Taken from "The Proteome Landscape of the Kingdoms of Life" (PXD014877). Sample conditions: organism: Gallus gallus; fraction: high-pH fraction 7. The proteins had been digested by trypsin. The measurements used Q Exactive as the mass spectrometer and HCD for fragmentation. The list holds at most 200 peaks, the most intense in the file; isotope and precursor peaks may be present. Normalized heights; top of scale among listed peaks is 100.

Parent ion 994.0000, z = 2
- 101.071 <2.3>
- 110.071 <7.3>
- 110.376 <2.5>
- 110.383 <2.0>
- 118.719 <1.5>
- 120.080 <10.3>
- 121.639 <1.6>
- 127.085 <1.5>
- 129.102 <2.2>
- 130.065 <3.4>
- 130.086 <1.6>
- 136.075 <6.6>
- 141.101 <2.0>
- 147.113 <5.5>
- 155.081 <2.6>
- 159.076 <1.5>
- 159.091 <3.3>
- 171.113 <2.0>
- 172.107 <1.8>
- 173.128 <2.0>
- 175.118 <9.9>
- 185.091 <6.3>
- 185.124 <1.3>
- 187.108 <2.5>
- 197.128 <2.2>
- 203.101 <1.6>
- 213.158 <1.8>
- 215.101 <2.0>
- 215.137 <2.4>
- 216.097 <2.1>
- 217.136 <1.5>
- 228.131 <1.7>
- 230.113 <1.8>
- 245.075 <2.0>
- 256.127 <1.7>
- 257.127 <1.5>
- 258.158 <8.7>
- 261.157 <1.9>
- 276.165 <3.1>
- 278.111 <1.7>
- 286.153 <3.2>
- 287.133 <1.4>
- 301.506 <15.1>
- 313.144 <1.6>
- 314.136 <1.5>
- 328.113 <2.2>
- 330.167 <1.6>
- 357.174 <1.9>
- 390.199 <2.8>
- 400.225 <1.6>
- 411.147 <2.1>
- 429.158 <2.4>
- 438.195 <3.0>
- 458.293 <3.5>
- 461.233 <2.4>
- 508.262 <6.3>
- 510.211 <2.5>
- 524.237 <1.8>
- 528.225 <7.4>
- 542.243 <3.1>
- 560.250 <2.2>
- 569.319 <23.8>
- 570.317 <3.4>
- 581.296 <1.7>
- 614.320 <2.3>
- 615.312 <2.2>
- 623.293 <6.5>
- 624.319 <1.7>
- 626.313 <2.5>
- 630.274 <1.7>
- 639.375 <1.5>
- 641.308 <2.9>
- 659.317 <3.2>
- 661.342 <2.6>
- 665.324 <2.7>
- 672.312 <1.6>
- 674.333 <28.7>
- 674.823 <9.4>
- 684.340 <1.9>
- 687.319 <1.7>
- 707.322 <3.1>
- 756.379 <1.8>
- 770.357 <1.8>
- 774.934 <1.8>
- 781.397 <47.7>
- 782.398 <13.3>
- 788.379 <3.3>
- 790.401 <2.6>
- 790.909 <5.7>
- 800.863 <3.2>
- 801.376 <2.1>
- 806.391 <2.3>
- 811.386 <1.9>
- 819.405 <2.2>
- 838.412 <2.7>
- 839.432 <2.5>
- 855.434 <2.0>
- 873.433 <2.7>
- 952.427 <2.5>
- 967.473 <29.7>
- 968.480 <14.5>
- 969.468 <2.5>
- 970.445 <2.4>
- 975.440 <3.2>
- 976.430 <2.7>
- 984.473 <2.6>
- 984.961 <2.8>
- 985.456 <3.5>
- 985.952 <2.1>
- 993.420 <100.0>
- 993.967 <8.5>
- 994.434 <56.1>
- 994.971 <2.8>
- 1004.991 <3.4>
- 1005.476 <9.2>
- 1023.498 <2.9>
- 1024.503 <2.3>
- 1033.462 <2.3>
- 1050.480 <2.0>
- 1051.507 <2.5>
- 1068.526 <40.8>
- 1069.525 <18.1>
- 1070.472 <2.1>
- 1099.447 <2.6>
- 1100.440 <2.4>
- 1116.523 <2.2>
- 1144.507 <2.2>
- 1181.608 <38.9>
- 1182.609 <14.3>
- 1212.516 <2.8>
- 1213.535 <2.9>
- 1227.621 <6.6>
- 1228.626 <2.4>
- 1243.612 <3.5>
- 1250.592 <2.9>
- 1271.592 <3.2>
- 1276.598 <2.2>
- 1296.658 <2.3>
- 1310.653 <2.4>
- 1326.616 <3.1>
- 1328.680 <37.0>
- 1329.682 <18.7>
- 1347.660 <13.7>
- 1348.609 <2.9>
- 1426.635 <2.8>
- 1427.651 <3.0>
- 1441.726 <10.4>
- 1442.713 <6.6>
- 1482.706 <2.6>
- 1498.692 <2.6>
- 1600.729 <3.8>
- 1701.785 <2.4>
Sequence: VDETTLFLTWPDGHVTR
Reliability: very strong
Modified residues: none
Elemental formula: C90H135N23O28
Mass error: +0.4 ppm
Bonds covered: 10 of 16
Protein match: Trimethyllysine dioxygenase, mitochondrial (TMLHE, Q5F4B3)
Species: Gallus gallus
Measured neutral mass: 1985.985 Da
Explained peaks: 175.118 (y1+) | 276.165 (y2+) | 569.319 (y5+) | 684.340 (y6+) | 781.397 (y7+) | 967.473 (y8+) | 1068.526 (y9+) | 1181.608 (y10+) | 1328.680 (y11+) | 215.101 (b2+) | 659.317 (b6+) | 806.391 (b7+) | 258.158 (y2-H2O+) | 1051.507 (y9-NH3+) | 1310.653 (y11-H2O+) | 528.225 (b5-H2O+) | 641.308 (b6-H2O+) | 788.379 (b7-H2O+) | 187.108 (a2+) | 185.091 (internal-TT-H2O) | 197.128 (internal-TL-H2O) | 203.101 (internal-TT) | 215.137 (internal-TL) | 245.075 (internal-DE) | 261.157 (internal-LF) | 110.071 (immonium H) | 120.080 (immonium F) | 159.091 (immonium W) | 570.317 (y5+ isotope) | 782.398 (y7+ isotope) | 968.480 (y8+ isotope) | 1069.525 (y9+ isotope) | 1182.609 (y10+ isotope) | 1329.682 (y11+ isotope)